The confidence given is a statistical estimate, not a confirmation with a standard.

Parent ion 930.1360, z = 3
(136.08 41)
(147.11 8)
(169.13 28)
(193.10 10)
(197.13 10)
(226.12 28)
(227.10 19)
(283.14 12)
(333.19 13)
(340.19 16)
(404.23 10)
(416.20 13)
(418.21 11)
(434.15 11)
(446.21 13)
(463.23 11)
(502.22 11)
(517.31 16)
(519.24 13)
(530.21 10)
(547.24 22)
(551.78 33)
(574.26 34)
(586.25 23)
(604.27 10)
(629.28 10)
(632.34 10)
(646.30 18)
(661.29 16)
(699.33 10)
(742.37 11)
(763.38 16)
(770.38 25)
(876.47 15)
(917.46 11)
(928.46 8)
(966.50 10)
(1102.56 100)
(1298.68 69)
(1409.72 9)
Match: MGMNIVIASPQGYQPVPEIMDLAWK (very high, 99%)
PTMs: none | Chemical formula: C126H198N30O35S3 | Precursor mass error: +2.3 ppm | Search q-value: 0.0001 | Protein: Ornithine carbamoyltransferase (argF, A0A857DND0) | Organism: Dehalobacter restrictus | Stretches of unproven order: M1-N4, I7-S9, P10-Q14, P15-V16, P17-E18
Fragment annotation:
immonium Y 136.08
y1 147.11
internal-PV-CO 169.13
internal-PV 197.13
internal-PQ 226.12
internal-PE 227.10
internal-PQG 283.14
y2 333.19
internal-PEI 340.19
y3 404.23
internal-GMNI 416.20
b4 434.15
internal-PQGY 446.21
y4 517.31
a5 519.24
b5-NH3 530.21
b5 547.24
y9 2+ 551.78
internal-PQGYQ 574.26
internal-PEIMD 586.25
b6-NH3 629.28
y5 632.34
b6 646.30
y6 763.38
y7 876.47
b9 917.46
y9 1102.56
y11 1298.68
y12-NH3 1409.72

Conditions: The sample material stems from Dehalobacter restrictus. Enzymatic digestion was performed using trypsin. Mass spectrometer Orbitrap Exploris 480, fragmentation HCD.